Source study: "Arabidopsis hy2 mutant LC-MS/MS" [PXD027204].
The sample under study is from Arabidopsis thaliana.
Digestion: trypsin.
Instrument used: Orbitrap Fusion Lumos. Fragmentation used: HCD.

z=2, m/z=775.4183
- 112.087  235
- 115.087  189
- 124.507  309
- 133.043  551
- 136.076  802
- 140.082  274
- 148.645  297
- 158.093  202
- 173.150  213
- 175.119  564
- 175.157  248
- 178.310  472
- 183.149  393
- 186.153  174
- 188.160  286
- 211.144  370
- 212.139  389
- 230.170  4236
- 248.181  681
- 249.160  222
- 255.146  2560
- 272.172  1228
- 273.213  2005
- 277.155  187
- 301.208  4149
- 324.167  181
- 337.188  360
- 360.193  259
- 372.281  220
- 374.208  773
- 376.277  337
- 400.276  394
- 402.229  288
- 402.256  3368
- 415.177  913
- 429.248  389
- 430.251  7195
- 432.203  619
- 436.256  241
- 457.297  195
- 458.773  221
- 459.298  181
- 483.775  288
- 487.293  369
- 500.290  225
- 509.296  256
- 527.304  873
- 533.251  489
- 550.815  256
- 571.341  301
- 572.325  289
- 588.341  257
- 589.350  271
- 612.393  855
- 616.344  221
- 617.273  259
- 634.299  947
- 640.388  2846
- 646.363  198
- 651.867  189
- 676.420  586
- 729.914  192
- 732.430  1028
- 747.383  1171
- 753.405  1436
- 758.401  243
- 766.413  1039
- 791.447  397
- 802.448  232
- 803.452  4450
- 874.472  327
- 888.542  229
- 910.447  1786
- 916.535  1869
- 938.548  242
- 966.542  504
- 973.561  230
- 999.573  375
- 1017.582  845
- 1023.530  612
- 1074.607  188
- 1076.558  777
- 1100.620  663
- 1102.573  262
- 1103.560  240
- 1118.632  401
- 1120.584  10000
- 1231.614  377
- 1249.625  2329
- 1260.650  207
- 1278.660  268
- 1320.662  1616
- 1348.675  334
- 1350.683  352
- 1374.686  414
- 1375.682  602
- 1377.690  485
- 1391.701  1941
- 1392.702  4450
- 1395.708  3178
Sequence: (tmt)-AEPIYITTC(cam)PR (99%)
Modified residues: a TMT 6/10/11-plex tag on the N-terminus and carbamidomethylation on C9
Calculated monoisotopic mass: 1548.8173 Da
Matched intensity: 69%
Bond coverage: 10 of 10
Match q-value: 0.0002
Measured neutral mass: 1548.822 Da
Order not shown by the fragments: none
Peak identities: 112.087 is immonium R-NH3, 133.043 is immonium C(cam), 136.076 is immonium Y, 158.093 is y1-NH3, 175.119 is y1, 183.149 is internal-PI-CO, 211.144 is internal-PI, 230.170 is cleaved tag, 249.160 is internal-IY-CO, 255.146 is y2-NH3, 272.172 is y2, 273.213 is a1, 277.155 is internal-IY, 301.208 is b1, 374.208 is internal-PIY, 402.256 is a2, 415.177 is y3-NH3, 430.251 is b2, 432.203 is y3, 487.293 is internal-PIYI, 509.296 is b3-H2O, 527.304 is b3, 533.251 is y4, 588.341 is internal-PIYIT, 612.393 is a4, 617.273 is y5-NH3, 634.299 is y5, 640.388 is b4, 747.383 is y6, 766.413 is p-H2O++, 803.452 is b5, 888.542 is a6, 910.447 is y7, 916.535 is b6, 999.573 is b7-H2O, 1017.582 is b7, 1023.530 is y8, 1100.620 is b8-H2O, 1102.573 is y9-H2O, 1103.560 is y9-NH3, 1118.632 is b8, 1120.584 is y9, 1231.614 is y10-H2O, 1249.625 is y10, 1260.650 is b9-H2O, 1278.660 is b9